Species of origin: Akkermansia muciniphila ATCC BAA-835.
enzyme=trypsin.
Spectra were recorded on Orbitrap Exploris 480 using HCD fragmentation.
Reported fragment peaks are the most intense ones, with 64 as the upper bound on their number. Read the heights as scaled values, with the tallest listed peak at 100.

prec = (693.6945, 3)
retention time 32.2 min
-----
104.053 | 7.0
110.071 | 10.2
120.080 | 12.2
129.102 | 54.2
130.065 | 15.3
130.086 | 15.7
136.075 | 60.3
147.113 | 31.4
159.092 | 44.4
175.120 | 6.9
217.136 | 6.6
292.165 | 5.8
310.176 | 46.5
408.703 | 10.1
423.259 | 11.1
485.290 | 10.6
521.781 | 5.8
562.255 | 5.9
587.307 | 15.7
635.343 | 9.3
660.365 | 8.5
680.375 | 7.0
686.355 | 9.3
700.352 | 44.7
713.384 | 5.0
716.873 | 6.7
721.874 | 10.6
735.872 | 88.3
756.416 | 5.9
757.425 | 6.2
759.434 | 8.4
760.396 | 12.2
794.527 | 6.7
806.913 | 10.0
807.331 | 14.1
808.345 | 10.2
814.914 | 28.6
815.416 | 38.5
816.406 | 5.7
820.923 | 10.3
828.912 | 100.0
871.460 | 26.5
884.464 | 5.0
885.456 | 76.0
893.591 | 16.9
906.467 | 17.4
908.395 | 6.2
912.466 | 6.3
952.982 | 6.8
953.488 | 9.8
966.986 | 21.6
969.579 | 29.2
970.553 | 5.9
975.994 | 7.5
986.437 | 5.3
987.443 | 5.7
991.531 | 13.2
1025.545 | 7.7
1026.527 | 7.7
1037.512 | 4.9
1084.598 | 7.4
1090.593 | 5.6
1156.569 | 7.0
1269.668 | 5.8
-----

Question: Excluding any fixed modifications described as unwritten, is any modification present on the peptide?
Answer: No modification to report.

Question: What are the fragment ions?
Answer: 147.11: y1 +K | 310.18: y2 +Y | 423.26: y3 +L | 680.38: y5 +AW | 906.47: y7 +PE | 1037.51: y8 +M | 408.70: b7++ | 521.78: b9++ +LI | 587.31: b10++ +M | 700.35: b12++ +PE | 735.87: b13++ +A | 828.91: b14++ +W | 885.46: b15++ +L | 966.99: b16++ +Y | 129.10: y1-H2O | 130.09: y1-NH3 | 292.17: y2-H2O | 1025.55: b9-NH3 | 1156.57: b10-NH3 | 104.05: imm. M | 136.08: imm. Y | 159.09: imm. W

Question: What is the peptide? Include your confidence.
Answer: SGTRREELIMPEAWLYK
Conf.: 99%
Another precursor seems to contribute: APIKLITGVYAQSYGQDPLVEEVRK/4 at m/z 694.38, with 660.37: y5 | 759.43: y6 | 969.58: y8 | 1084.60: y9